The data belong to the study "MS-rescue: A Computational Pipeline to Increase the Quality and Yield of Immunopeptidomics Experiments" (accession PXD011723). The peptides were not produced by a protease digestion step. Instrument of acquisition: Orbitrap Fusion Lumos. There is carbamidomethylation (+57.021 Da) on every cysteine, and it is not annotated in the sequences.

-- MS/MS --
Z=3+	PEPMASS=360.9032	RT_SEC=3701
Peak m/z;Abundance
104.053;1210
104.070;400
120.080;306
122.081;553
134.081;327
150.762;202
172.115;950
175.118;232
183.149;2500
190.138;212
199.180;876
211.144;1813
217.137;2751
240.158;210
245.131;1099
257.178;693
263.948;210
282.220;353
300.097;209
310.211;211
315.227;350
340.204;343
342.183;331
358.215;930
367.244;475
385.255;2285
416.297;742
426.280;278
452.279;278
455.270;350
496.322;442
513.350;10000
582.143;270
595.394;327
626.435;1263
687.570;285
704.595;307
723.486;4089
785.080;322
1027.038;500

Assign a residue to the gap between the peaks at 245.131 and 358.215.
Observed difference: 113.084. Matching residue: leucine or isoleucine (L/I). Residue mass: 113.084.

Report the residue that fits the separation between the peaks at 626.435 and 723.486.
The gap equals 97.051 and corresponds to proline (P), which has a residue mass of 97.053.

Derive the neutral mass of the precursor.
The expression (m/z − 1.00728) × 3 evaluates to 1079.688 Da.

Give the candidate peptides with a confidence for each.
MILPLPLRK - 99%

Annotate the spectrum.
Imm-M (104.053), LP-CO internal (183.149), LP internal (211.144), a2 (217.137), b2 (245.131), y4++ (257.178), b3-H2O (340.204), b3 (358.215), PLR internal (367.244), y3 (416.297), b4 (455.270), y4-NH3 (496.322), y4 (513.350), y5 (626.435), y6 (723.486)

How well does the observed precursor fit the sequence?
That is an error of -1.0 ppm, since the calculated m/z is 360.9036.

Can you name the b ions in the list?
b2, b3 and b4.

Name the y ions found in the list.
y3, y4, y5 and y6.

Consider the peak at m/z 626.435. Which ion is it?
The ion at m/z 626.435 is y5, corresponding to the last 5 residues (LPLRK), charge 1+.